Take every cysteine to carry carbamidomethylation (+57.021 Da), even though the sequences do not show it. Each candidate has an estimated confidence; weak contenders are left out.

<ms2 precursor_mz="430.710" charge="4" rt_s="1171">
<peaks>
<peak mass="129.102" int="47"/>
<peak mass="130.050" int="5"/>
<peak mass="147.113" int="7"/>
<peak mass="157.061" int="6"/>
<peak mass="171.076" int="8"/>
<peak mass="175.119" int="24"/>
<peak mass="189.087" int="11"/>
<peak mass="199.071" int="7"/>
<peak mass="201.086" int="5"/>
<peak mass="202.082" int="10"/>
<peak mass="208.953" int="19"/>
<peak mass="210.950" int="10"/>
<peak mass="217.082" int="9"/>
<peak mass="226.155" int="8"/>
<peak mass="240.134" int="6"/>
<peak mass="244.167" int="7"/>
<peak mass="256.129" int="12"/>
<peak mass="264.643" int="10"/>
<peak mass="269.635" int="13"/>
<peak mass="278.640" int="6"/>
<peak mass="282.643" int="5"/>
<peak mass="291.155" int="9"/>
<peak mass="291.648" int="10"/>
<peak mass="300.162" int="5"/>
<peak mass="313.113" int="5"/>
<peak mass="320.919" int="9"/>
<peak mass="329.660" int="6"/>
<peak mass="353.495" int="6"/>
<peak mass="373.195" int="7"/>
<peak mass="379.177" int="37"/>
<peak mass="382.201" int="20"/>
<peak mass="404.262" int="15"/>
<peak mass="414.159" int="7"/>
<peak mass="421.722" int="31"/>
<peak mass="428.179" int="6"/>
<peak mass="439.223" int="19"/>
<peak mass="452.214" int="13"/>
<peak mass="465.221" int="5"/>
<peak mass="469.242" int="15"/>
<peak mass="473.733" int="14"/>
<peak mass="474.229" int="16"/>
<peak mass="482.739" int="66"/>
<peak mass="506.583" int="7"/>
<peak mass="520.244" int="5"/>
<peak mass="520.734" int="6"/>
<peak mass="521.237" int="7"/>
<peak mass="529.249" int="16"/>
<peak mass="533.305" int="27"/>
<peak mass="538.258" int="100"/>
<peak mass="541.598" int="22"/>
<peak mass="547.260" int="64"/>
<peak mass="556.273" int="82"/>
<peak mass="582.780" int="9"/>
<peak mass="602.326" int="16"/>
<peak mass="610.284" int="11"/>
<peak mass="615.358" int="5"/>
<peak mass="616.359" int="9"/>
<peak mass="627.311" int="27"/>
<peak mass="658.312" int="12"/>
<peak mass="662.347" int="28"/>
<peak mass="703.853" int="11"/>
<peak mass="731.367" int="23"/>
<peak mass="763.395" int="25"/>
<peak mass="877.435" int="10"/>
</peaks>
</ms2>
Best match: KPENSAESNTEETKR (prob. 0.99)
Modified residues: none
Chemical formula: C68H114N22O30
Calculated monoisotopic mass: 1718.8071 Da
Peak identities: 175.119 (y1), 404.262 (y3), 533.305 (y4), 662.347 (y5), 763.395 (y6), 382.201 (y6^2+), 877.435 (y7), 439.223 (y7^2+), 482.739 (y8^2+), 547.260 (y9^2+), 582.780 (y10^2+), 226.155 (b2), 469.242 (b4), 556.273 (b5), 278.640 (b5^2+), 627.311 (b6), 373.195 (y6-18^2+), 473.733 (y8-18^2+), 474.229 (y8-17^2+), 452.214 (b4-17), 538.258 (b5-18), 269.635 (b5-18^2+), 610.284 (b6-17), 520.734 (b10-18^2+), 189.087 (internal ES-28), 199.071 (internal ES-18), 201.086 (internal AE), 202.082 (internal NS), 217.082 (internal ES), 428.179 (internal PENS), 521.237 (b10-18^2+ 13C)

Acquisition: Source species: Homo sapiens. Experimental condition: material: glioblastoma cell line cells. Fragmentation was done with HCD.